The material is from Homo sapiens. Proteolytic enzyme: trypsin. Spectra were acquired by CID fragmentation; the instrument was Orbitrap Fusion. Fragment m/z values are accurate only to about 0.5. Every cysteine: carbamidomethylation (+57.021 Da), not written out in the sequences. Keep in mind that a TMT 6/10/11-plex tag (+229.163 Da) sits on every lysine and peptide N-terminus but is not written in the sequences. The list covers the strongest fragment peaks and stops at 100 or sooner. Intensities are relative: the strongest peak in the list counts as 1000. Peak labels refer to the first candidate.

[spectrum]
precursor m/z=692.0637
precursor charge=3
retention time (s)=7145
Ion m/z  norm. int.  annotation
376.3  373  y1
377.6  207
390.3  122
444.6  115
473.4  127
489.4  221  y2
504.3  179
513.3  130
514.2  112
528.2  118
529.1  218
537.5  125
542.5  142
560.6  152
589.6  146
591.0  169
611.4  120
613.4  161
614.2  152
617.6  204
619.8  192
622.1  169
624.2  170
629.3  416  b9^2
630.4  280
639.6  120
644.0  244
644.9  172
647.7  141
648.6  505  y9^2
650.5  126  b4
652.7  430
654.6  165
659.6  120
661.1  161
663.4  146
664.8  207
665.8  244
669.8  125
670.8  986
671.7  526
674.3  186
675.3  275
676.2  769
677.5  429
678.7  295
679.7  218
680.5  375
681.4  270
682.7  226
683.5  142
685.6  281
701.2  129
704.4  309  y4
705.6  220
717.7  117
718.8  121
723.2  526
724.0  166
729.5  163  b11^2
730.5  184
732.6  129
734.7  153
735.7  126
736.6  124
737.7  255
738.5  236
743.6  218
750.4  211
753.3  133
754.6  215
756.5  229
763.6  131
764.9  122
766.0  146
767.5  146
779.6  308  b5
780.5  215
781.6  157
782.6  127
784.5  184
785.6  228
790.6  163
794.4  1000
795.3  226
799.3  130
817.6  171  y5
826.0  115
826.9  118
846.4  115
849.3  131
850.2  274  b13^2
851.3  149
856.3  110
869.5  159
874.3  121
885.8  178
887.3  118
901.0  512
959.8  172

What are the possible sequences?
IAVHEPSFM(ox)ISQLK
Confidence: 98%
Also possible: none in contention

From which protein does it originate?
Stromal interaction molecule 2 (STIM2, Q9P246), residues 171 to 184.

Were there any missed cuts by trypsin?
Missed sites: 0.